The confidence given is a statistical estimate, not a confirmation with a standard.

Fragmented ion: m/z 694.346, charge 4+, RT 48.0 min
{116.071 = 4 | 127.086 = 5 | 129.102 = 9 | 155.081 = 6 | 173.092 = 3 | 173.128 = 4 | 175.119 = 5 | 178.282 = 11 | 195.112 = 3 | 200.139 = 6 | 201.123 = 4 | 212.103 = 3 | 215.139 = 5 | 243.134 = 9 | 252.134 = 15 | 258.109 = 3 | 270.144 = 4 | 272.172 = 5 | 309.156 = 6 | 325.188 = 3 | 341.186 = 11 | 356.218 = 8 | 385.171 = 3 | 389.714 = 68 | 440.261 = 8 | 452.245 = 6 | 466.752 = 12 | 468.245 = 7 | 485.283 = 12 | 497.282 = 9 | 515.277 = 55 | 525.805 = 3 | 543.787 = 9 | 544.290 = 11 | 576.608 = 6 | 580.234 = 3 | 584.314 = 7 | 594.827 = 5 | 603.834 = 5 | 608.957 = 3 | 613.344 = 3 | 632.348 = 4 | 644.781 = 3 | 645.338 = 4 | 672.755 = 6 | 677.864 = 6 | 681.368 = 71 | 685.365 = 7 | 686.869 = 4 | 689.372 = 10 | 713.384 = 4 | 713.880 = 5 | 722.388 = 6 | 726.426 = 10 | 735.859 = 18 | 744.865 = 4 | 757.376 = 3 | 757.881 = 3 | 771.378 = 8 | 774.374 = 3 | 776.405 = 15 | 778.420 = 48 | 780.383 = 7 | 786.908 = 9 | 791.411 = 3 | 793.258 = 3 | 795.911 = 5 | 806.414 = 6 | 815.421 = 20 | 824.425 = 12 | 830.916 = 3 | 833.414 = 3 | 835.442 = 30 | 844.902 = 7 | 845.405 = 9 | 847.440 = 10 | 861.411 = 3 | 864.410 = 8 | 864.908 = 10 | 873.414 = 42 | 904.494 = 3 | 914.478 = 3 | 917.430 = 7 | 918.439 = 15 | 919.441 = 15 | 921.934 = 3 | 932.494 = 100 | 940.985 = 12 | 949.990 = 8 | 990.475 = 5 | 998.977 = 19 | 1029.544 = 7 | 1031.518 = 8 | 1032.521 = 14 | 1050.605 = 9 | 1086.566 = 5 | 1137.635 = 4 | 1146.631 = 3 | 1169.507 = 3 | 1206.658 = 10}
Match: AKAADRLPNLSS(ph)PSAEGPPGPPSGPAPR
Conf.: 95%
Alternative assignments: nothing close
Intensity explained: 69%
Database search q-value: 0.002
Protein: Target of Myb1 membrane trafficking protein (TOM1, O60784)
Organism: Homo sapiens
Precursor neutral mass: 2773.355 Da
Order not shown by the fragments: A1-K2, A3-R6, P8-L10, S12-S14, P25-A26
Peak annotations: {"y(1)": 175.119, "y(2)": 272.172, "y(4)": 440.261, "y(5)": 497.282, "y(6)": 584.314, "y(7)": 681.368, "y(7)^2+": 341.186, "y(8)": 778.420, "y(8)^2+": 389.714, "y(9)": 835.442, "y(10)": 932.494, "y(10)^2+": 466.752, "y(11)": 1029.544, "y(11)^2+": 515.277, "y(12)": 1086.566, "y(12)^2+": 543.787, "b(2)": 200.139, "b(6)": 613.344, "b(7)": 726.426, "b(10)": 1050.605, "b(10)^2+": 525.805, "b(11)": 1137.635, "b(14)^2+": 744.865, "b(15)^2+": 780.383, "b(16)^2+": 844.902, "b(17)^2+": 873.414, "b(18)^2+": 921.934, "b(20)^2+": 998.977, "y(10)-H2O": 914.478, "y(22)-H3PO4^2+": 1032.521, "b(3)-H2O^2+": 127.086, "b(4)-NH3": 325.188, "b(12)-H3PO4": 1206.658, "b(12)-H3PO4^2+": 603.834, "b(15)-H2O^2+": 771.378, "b(16)-H3PO4^2+": 795.911, "b(17)-H3PO4^2+": 824.425, "b(17)-H2O^2+": 864.410, "b(17)-NH3^2+": 864.908, "b(20)-H3PO4^2+": 949.990, "int. GP": 155.081, "int. LS-CO": 173.128, "int. PP": 195.112, "int. LS": 201.123, "int. PN": 212.103, "int. GPP": 252.134, "int. AAD": 258.109, "int. GPPG": 309.156, "int. PSAE": 385.171, "y(12)^2+ M+1": 544.290, "b(16)^2+ M+1": 845.405}

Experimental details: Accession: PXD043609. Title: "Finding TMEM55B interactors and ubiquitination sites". The material is from Homo sapiens. Experimental condition: strain: U2OS; material: cells; genotype: overexpression of TMEM55B-GFP; extract: GFP immunoprecipitation, gel bands. Proteins were digested with trypsin. These are HCD spectra acquired on Orbitrap Fusion Lumos.